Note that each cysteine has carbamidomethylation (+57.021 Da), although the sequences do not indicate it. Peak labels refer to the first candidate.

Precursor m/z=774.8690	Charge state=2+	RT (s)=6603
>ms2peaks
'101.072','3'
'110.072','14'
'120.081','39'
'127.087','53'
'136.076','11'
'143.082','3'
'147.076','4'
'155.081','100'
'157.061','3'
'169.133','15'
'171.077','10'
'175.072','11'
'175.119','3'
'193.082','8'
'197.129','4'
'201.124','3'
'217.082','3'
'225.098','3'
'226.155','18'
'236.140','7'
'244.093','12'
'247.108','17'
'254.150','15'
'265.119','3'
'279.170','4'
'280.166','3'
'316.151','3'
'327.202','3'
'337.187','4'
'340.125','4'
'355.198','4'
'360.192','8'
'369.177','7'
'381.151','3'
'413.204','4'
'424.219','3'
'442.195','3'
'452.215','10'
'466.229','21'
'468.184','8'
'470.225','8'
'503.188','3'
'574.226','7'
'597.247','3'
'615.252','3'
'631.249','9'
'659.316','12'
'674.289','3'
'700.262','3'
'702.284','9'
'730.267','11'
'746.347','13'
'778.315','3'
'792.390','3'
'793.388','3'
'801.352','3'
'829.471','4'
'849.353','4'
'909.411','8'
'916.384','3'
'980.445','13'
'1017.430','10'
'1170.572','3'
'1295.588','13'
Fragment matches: 279.170 y2 +FL | 659.316 y6 | 746.347 y7 +S | 909.411 y8 +Y | 980.445 y9 +A | 1295.588 y12 +TDV | 155.081 b2 +GP | 254.150 b3 +V | 355.198 b4 +T | 470.225 b5 +D | 236.140 b3-H2O | 337.187 b4-H2O | 452.215 b5-H2O | 127.087 a2 | 226.155 a3 | 327.202 a4 | 169.133 int PV-CO | 197.129 int PV | 201.124 int VT | 217.082 int TD | 225.098 int SH | 244.093 int DGA | 316.151 int VTD | 340.125 int SHD | 381.151 int HDGA | 413.204 int PVTD | 503.188 int YSHD | 110.072 H immonium | 120.081 F immonium | 136.076 Y immonium
Candidate peptides: {"GPVTDVAYSHDGAFL": "99%"}
Modified residues: none | Formula: C70H101N17O23 | Monoisotopic mass: 1547.7256 Da | Precursor error: -1.4 ppm | Matched intensity: 67% | Bond coverage: 9 of 14 | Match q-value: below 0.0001 | Protein: WD repeat-containing protein 1 (WDR1, O75083) | Residues: 490-504 | Organism: Homo sapiens | Cleavage: one end was not made by the enzyme | Residues the ladder does not order: G1-P2, H10-A13, F14-L15

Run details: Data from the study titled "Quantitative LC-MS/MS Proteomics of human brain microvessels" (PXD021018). The sample was obtained from Homo sapiens. Sample details: material: brain microvessels; extract: tryptic peptides (FASP). The protein sample was treated with trypsin for digestion. Peptides were fragmented with HCD and the spectra were recorded on Q Exactive HF.